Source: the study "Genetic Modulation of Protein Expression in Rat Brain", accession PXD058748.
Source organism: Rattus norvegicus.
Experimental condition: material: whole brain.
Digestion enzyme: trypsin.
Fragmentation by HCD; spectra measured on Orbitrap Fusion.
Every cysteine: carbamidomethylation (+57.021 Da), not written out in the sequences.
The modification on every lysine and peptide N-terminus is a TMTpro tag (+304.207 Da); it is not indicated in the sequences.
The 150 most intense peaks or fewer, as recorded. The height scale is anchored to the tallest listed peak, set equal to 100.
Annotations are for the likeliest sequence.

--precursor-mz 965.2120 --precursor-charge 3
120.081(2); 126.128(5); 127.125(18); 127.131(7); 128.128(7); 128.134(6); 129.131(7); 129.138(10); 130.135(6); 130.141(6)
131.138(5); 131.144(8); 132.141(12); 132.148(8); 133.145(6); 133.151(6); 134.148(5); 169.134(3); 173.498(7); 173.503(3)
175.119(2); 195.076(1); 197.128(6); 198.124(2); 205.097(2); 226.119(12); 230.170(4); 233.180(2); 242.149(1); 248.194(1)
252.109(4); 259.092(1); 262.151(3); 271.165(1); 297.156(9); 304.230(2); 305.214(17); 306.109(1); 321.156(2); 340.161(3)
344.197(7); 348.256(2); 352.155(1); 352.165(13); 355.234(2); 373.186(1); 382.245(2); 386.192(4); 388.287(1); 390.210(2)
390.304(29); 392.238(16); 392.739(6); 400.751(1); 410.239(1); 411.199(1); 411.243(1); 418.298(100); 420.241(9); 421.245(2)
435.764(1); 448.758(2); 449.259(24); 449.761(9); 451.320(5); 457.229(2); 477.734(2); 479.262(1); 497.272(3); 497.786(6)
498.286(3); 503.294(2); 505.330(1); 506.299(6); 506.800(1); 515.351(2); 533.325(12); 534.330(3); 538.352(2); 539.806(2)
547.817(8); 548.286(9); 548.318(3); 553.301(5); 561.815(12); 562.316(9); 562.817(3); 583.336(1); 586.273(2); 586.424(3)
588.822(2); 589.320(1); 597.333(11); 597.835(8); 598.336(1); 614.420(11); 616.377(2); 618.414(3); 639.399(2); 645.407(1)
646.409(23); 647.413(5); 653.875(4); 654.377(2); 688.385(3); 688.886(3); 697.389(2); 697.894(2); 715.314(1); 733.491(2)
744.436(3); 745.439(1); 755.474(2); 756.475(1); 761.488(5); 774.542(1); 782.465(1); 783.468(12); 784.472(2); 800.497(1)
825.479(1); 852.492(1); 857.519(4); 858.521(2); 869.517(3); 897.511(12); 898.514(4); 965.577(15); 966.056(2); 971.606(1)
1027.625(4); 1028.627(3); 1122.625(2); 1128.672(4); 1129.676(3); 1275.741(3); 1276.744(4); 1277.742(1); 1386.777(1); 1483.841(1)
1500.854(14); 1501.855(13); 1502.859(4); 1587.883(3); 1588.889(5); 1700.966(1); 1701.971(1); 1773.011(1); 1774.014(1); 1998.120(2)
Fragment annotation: y1 = 175.119; y2 = 262.151; y3 = 390.210; y4 = 503.294; y5 = 616.377; y6 = 744.436; y7 = 857.519; y9 = 1027.625; y10 = 1128.672; y11 = 1275.741; y13 = 1500.854; y14 = 1587.883; y15 = 1700.966; b1 = 420.241; b2 = 533.325; b3 = 646.409; b4 = 783.468; b4 2+ = 392.238; b5 = 897.511; b5 2+ = 449.259; b6 2+ = 497.786; b7 = 1122.625; b7 2+ = 561.815; b8 2+ = 597.333; b9 2+ = 653.875; b10 2+ = 697.389; y3-NH3 = 373.186; y12-NH3 = 1386.777; b7-NH3 2+ = 553.301; b8-NH3 2+ = 588.822; b10-H2O 2+ = 688.385; a2 = 505.330; a3 = 618.414; a4 = 755.474; a5 = 869.517; int(PQA) = 297.156; int(NPQ) = 340.161; int(ILQ) = 355.234; int(PQAL) = 410.239; int(NPQA) = 411.199; int(PQALS) = 497.272; imm F = 120.081; tag ion = 305.214; tag reporter = 126.128; tag reporter = 127.125; tag reporter = 127.131; tag reporter = 128.128; tag reporter = 128.134; tag reporter = 129.131; tag reporter = 129.138; tag reporter = 130.135; tag reporter = 130.141; tag reporter = 131.138; tag reporter = 131.144; tag reporter = 132.141; tag reporter = 132.148; tag reporter = 133.145; tag reporter = 133.151; tag reporter = 134.148; b4 2+ 13C = 392.739; b1 13C = 421.245; b5 2+ 13C = 449.761; b6 2+ 13C = 498.286; b2 13C = 534.330; b7 2+ 13C = 562.316; b7 2+ 13C2 = 562.817; b8-NH3 2+ 13C = 589.320; b8 2+ 13C = 597.835; b8 2+ 13C2 = 598.336; b3 13C = 647.413; b9 2+ 13C = 654.377; b10-H2O 2+ 13C = 688.886; b10 2+ 13C = 697.894; y6 13C = 745.439; a4 13C = 756.475; b4 13C = 784.472; y7 13C = 858.521; b5 13C = 898.514; y9 13C = 1028.627; y10 13C = 1129.676; y11 13C = 1276.744; y11 13C2 = 1277.742; y13 13C = 1501.855; y13 13C2 = 1502.859; y14 13C = 1588.889; y15 13C = 1701.971
Putative IDs:
1. DIIHNPQALSPQFTGILQLLQSR (confidence 99%)
Modified residues: only the fixed ones
Elemental formula: C124[13C]7H214N34[15N]2O37
Precursor mass error: -0.2 ppm
Bonds covered: 20 of 22
Precursor neutral mass: 2892.614 Da